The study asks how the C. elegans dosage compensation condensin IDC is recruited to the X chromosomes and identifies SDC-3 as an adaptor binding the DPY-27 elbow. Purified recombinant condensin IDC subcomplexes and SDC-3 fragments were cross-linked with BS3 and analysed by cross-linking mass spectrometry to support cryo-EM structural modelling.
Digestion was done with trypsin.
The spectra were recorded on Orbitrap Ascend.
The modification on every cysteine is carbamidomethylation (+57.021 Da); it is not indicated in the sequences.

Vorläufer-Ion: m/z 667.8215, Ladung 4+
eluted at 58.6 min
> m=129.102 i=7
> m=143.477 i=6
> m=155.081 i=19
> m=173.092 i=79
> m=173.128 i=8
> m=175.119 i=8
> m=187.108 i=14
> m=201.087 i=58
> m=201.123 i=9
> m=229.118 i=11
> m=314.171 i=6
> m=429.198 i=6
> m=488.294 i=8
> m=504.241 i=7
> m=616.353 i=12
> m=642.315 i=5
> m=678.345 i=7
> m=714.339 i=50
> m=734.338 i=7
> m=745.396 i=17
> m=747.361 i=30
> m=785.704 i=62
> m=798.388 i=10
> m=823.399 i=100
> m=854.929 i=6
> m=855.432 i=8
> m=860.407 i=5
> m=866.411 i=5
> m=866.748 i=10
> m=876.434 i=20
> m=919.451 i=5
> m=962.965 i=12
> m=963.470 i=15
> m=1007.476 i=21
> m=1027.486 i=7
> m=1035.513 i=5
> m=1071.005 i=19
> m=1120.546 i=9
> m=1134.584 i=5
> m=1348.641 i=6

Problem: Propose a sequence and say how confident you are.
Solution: {"AELDVSESELKDMTIMMEQGQKR": 0.99}

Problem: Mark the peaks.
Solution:
175.119 → y1
488.294 → y4
616.353 → y5
745.396 → y6
876.434 → y7
1007.476 → y8
504.241 → y8 2+
734.338 → y12 2+
798.388 → y13 2+
854.929 → y14 2+
919.451 → y15 2+
962.965 → y16 2+
642.315 → y16 3+
1027.486 → y17 2+
1071.005 → y18 2+
714.339 → y18 3+
747.361 → y19 3+
785.704 → y20 3+
823.399 → y21 3+
866.411 → y22 3+
201.087 → b2
314.171 → b3
429.198 → b4
173.092 → a2
187.108 → internal-VS
201.123 → internal-LD-CO
229.118 → internal-LD
855.432 → y14 2+ M+1
866.748 → y22 3+ M+1
963.470 → y16 2+ M+1

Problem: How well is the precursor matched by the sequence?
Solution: With a calculated m/z of 667.8211, the error comes to +0.6 ppm.

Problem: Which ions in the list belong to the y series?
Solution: y1, y4, y5, y6, y7, y8, y12, y13, y14, y15, y16, y17, y18, y19, y20, y21 and y22.